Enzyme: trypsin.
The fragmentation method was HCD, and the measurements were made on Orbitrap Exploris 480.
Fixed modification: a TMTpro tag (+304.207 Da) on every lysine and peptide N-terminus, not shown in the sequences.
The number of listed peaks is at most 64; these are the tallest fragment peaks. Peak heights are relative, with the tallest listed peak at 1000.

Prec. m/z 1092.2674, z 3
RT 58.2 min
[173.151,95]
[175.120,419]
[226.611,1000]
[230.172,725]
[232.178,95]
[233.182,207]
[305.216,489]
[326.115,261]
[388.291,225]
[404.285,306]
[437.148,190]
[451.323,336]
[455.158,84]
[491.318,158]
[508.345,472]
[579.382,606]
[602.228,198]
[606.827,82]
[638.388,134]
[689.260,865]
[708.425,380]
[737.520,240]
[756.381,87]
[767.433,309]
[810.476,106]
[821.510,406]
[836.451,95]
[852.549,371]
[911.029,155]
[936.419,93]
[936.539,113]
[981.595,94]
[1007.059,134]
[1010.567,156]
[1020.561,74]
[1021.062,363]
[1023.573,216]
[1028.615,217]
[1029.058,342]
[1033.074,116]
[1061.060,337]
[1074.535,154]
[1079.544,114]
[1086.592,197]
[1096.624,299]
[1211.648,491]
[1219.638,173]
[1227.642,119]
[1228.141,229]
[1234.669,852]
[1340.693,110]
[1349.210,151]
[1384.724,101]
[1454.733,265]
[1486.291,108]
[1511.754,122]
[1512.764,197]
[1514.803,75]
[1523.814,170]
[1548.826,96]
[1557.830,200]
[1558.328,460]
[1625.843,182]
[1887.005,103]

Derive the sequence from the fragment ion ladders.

From precursor m/z 1092.2674 and charge 3+, the neutral mass comes to 3273.780 Da.

y ladder, starting at 19.018 for water plus a proton, read from the C-terminus:
y1 451.323: +432.305 = K(+304.21)
y2 508.345: +57.022 = G
y3 579.382: +71.037 = A
y4 708.425: +129.043 = E
y5 821.510: +113.085 = L/I
y6 936.539: +115.029 = D
y7 1023.573: +87.034 = S
y9 1234.669: +211.096 = maybe N + P; order not shown
What remains between the final y ion and the whole peptide (MH+)? 2040.12 = an open gap

b series (read from the N-terminus; start 1.007, a proton):
b1 737.520: +736.513 = K(+304.21) with the terminal +304.21
b2 852.549: +115.029 = D
b3 981.595: +129.046 = E
b4 1096.624: +115.029 = D
b5 1211.648: +115.024 = D
b6 1340.693: +129.045 = E
b7 1454.733: +114.040 = N
b8 1511.754: +57.021 = G

Joining the ladders at b 1511.754 and y 1234.669: 529.37 = maybe K(+304.21) + P; order not shown

Partial sequence: KDEDDENG<gap 529.37><gap 211.096>SDLEAGK. Any L could be I.

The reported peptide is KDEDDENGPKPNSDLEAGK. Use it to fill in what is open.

PK[+304.2071] accounts for the 529.37 gap (calc. 529.355).
PN accounts for the 211.096 gap (calc. 211.096).
Calculated mass 3273.747 Da; observed 3273.780 Da.

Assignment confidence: confident, 99%
Marked peaks:
305.216: intact tag
451.323: y1
491.318: y2-17
508.345: y2
579.382: y3
708.425: y4
737.520: b1
756.381: b8^2+
821.510: y5
852.549: b2
911.029: y12^2+
936.539: y6
981.595: b3
1021.062: b10^2+
1023.573: y7
1086.592: precursor-17^3+
1096.624: b4
1211.648: b5
1227.642: b14^2+
1228.141: b14^2+ isotope
1234.669: y9
1340.693: b6
1454.733: b7
1511.754: b8
1512.764: b8 isotope